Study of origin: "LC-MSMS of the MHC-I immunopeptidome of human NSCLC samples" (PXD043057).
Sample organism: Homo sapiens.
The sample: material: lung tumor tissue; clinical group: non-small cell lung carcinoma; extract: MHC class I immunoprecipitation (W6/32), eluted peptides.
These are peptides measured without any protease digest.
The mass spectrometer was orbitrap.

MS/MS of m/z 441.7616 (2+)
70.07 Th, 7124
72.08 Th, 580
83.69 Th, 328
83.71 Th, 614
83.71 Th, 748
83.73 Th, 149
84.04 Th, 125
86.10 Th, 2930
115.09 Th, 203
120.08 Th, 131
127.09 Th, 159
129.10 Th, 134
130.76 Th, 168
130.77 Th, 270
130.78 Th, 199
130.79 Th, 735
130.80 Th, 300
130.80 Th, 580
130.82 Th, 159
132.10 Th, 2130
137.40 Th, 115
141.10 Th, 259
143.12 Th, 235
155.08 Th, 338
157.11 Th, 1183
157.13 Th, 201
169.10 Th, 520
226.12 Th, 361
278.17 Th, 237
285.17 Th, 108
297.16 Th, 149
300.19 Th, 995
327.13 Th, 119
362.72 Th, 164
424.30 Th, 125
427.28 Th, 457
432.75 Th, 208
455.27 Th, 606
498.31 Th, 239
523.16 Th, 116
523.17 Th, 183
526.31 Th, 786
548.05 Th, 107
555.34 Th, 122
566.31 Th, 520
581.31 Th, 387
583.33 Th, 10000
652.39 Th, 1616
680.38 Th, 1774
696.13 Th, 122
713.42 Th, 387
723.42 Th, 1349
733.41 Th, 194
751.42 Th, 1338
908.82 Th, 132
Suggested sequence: QRAVAGPAL 70%; else RAQGLGPAL 30%
More than one sequence is compatible with the scan.
Neutral mass: 881.509 Da
Fragment matches (top candidate):
70.07,P immonium
72.08,V immonium
84.04,Q-NH3 immonium
86.10,L/I immonium
127.09,GP-CO internal
132.10,y1
141.10,PA-CO internal
155.08,GP internal
169.10,PA internal
226.12,AGP internal
285.17,b2
297.16,AGPA internal
300.19,y3
427.28,a4
432.75,precursor-H2O^2
455.27,b4
498.31,a5
526.31,b5
555.34,a6
566.31,b6-NH3
583.33,b6
652.39,a7
680.38,b7
723.42,a8
733.41,b8-H2O
751.42,b8